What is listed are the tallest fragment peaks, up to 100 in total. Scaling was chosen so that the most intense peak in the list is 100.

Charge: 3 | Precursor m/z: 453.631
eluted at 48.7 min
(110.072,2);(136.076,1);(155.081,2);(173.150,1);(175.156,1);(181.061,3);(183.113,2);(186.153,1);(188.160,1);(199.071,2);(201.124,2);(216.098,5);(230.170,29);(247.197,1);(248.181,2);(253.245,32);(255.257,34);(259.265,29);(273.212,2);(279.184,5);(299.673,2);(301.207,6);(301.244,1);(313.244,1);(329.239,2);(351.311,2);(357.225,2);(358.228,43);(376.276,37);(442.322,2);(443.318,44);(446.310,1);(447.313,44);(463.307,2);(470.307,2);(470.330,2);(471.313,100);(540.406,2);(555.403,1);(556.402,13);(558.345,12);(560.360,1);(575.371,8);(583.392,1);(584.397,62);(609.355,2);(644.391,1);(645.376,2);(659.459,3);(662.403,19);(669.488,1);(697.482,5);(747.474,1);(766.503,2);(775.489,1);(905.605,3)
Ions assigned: 183.113 internal IS-18; 201.124 internal IS; 216.098 internal SQ; 230.170 cleaved tag; 273.212 a(1); 301.207 b(1); 358.228 b(2); 376.276 y(1); 443.318 a(3); 447.313 y(2); 471.313 b(3); 556.402 a(4); 558.345 y(3)-17; 575.371 y(3); 584.397 b(4); 644.391 y(4)-18; 645.376 y(4)-17; 662.403 y(4); 669.488 a(5); 697.482 b(5); 766.503 b(6)-18; 775.489 y(5)
Proposed peptides:
1. [+229.1629]-AGIIISQAK[+229.1629] (0.99)
PTMs: a TMT 6/10/11-plex tag on the N-terminus and a TMT 6/10/11-plex tag on K9
Molecular formula: C56[13C]8H113N13[15N]2O16
Bonds covered: 8 of 8
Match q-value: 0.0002
Protein match: Amine oxidase (KIW84_053182, A0A9D4WPS3)
Organism: Pisum sativum
Observed mass: 1357.871 Da
Order not fixed by the main ion series: none

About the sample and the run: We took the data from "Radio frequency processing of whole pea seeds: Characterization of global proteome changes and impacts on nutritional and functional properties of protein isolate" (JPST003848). The sample under study is from Lathyrus oleraceus subsp. oleraceus. Conditions of this sample: material: seed protein isolate. Protein digestion was performed with trypsin. Measurements were performed with Q Exactive as the instrument.